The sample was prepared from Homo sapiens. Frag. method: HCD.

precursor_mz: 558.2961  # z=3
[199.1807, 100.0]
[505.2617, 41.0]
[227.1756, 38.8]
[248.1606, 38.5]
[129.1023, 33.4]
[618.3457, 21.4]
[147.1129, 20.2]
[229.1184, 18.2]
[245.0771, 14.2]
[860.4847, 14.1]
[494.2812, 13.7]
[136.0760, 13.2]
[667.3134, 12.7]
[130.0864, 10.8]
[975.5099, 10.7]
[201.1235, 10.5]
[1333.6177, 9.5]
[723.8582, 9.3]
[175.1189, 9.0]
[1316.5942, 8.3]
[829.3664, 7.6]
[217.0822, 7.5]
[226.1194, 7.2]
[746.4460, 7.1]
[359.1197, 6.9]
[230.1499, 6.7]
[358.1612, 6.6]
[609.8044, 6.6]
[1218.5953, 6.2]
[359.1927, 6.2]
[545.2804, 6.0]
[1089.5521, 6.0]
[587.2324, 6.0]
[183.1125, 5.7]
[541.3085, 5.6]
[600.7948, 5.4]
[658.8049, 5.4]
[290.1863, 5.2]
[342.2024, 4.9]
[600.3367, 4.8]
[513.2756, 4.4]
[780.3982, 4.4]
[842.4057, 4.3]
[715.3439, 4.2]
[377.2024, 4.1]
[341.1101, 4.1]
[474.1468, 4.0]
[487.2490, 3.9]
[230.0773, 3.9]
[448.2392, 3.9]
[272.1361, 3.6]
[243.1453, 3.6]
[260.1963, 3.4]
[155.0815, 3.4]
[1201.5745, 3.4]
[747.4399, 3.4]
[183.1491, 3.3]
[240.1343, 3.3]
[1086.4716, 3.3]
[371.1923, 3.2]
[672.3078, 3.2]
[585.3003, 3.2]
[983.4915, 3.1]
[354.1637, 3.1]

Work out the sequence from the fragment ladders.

Precursor m/z = 558.2961, charge = 3+, neutral mass = 1671.866 Da.

From a start of water plus a proton (19.018), the y ions read from the C-terminal end:
y1 147.1129: +128.0951 = K
y2 248.1606: +101.0477 = T
y3 377.2024: +129.0418 = E
y4 448.2392: +71.0368 = A
y5 505.2617: +57.0225 = G
y6 618.3457: +113.0840 = L/I
y7 746.4460: +128.1003 = K
y8 860.4847: +114.0387 = N
y9 975.5099: +115.0252 = D
y10 1089.5521: +114.0422 = N
y11 1218.5953: +129.0432 = E
y12 1333.6177: +115.0224 = D
From the final y ion to the full peptide (MH+): 339.26 = a gap, left open

The steps fix [gap 339.26]DENDNKLGAETK, where a mass stands for residues that they leave open. Mass does not tell L from I, so L stands for either.

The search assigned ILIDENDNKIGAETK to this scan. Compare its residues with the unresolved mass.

Gap 339.26 -> ILI (339.252)
The whole peptide comes to 1671.868 Da, against 1671.866 measured.

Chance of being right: 99%
Fragment assignments:
ion	m/z
a2	199.1807
y5	505.2617
b2	227.1756
y2	248.1606
y1-H2O	129.1023
y6	618.3457
y1	147.1129
internal ID	229.1184
internal DE	245.0771
y8	860.4847
y12++	667.3134
y1-NH3	130.0864
y9	975.5099
internal ID-CO	201.1235
y12	1333.6177
y13++	723.8582
y12-NH3	1316.5942
internal DE-CO	217.0822
y7	746.4460
internal DEN	359.1197
y2-H2O	230.1499
internal IDE	358.1612
y11++	609.8044
y11	1218.5953
y3-H2O	359.1927
y10++	545.2804
y10	1089.5521
y11-H2O++	600.7948
y12-NH3++	658.8049
internal LID	342.2024
y6-H2O	600.3367
y14++	780.3982
y13-NH3++	715.3439
y3	377.2024
internal DEN-H2O	341.1101
internal DEND	474.1468
y5-H2O	487.2490
internal ND	230.0773
y4	448.2392
internal NK	243.1453
y11-NH3	1201.5745
internal IGAE	371.1923